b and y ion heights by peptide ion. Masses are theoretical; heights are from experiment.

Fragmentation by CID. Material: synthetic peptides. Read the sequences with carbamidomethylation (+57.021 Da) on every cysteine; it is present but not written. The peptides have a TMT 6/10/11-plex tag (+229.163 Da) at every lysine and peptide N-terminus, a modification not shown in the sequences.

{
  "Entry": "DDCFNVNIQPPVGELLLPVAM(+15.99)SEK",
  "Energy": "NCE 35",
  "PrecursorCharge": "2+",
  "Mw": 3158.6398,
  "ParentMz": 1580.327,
  "mzs": [460.224, 592.350, 620.255, 739.386, 767.323, 810.423, 881.366, 980.435, 1006.544, 1094.477, 1119.628, 1207.562, 1232.712, 1335.620, 1345.796, 1432.673, 1531.860, 1628.794, 1630.929, 1727.981, 1814.858, 1825.034, 1927.942, 1953.093],
  "intensities": [20, 20, 30, 30, 30, 30, 150, 150, 250, 240, 90, 330, 30, 1000, 30, 20, 90, 40, 20, 60, 40, 580, 30, 40],
  "assignment": ["b2", "y3", "b3", "y4", "b4", "y5", "b5", "b6", "y7", "b7", "y8", "b8", "y9", "b9", "y10", "b10", "y12", "b12", "y13", "y14", "b14", "y15", "b15", "y16"]
}

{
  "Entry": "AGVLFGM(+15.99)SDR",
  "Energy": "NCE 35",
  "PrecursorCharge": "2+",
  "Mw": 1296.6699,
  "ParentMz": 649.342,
  "mzs": [290.146, 301.207, 358.229, 377.178, 457.297, 524.213, 570.381, 581.235, 717.450, 728.303, 774.471, 841.387, 921.507, 940.456, 997.477, 1008.539, 1123.566],
  "intensities": [40, 190, 150, 110, 460, 50, 480, 140, 430, 250, 200, 300, 180, 60, 290, 90, 1000],
  "assignment": ["y2", "b1", "b2", "y3", "b3", "y4", "b4", "y5", "b5", "y6", "b6", "y7", "b7", "y8", "y9", "b8", "b9"]
}

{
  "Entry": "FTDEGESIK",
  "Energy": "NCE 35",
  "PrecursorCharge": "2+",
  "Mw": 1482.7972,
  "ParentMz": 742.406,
  "mzs": [376.276, 377.239, 478.286, 489.360, 576.392, 593.313, 705.434, 722.356, 762.456, 779.377, 891.498, 908.420, 995.452, 1006.525, 1107.573, 1108.536],
  "intensities": [280, 190, 80, 80, 380, 1000, 50, 240, 310, 60, 790, 290, 150, 140, 260, 210],
  "assignment": ["y1", "b1", "b2", "y2", "y3", "b3", "y4", "b4", "y5", "b5", "y6", "b6", "b7", "y7", "y8", "b8"]
}

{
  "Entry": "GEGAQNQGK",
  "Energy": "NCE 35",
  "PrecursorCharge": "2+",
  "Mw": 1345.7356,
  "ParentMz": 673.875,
  "mzs": [287.192, 338.203, 376.276, 402.232, 416.234, 433.297, 466.262, 473.256, 544.293, 561.356, 675.399, 786.394, 803.457, 874.494, 914.453, 931.516, 971.474, 1060.558],
  "intensities": [160, 10, 190, 20, 680, 590, 20, 250, 540, 360, 10, 530, 270, 180, 440, 1000, 180, 110],
  "assignment": ["b1", "y4(2+)", "y1", "y5(2+)", "b2", "y2", "y7(2+)", "b3", "b4", "y3", "y4", "b6", "y5", "y6", "b7", "y7", "b8", "y8"]
}

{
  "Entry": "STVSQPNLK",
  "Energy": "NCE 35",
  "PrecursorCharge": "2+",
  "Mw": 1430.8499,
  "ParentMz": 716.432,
  "mzs": [317.202, 376.276, 418.250, 489.360, 517.318, 603.403, 604.350, 700.456, 732.409, 828.514, 829.462, 915.546, 943.505, 1014.615, 1056.589, 1115.662],
  "intensities": [70, 190, 170, 180, 240, 100, 210, 1000, 410, 70, 30, 360, 80, 110, 130, 100],
  "assignment": ["b1", "y1", "b2", "y2", "b3", "y3", "b4", "y4", "b5", "y5", "b6", "y6", "b7", "y7", "b8", "y8"]
}

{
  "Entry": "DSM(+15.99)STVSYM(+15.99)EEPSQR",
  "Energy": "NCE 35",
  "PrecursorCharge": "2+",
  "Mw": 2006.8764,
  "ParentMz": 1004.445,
  "mzs": [345.197, 432.229, 487.262, 579.265, 616.305, 666.297, 745.348, 767.344, 866.413, 892.383, 953.445, 1055.446, 1116.508, 1142.478, 1241.547, 1263.543, 1342.594, 1392.586, 1429.626, 1521.629, 1663.694, 1833.772],
  "intensities": [298, 64, 1000, 64, 447, 43, 85, 106, 298, 106, 128, 106, 106, 404, 128, 64, 85, 255, 128, 511, 170, 43],
  "assignment": ["b1", "b2", "y4", "b3", "y5", "b4", "y6", "b5", "b6", "y7", "b7", "y8", "b8", "y9", "y10", "b9", "y11", "b10", "y12", "b11", "y14", "b14"]
}

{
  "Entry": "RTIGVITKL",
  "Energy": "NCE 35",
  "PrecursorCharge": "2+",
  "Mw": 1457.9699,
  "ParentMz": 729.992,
  "mzs": [386.271, 401.784, 430.294, 485.816, 486.836, 487.319, 489.360, 590.407, 600.403, 657.424, 664.445, 703.492, 756.493, 802.560, 859.581, 869.577, 970.625, 972.665, 1073.713],
  "intensities": [370, 10, 20, 20, 30, 90, 290, 570, 150, 130, 1000, 450, 200, 160, 440, 230, 150, 380, 890],
  "assignment": ["b1", "y5(2+)", "y6(2+)", "b7(2+)", "y7(2+)", "b2", "y2", "y3", "b3", "b4", "b8(2+)", "y4", "b5", "y5", "y6", "b6", "b7", "y7", "y8"]
}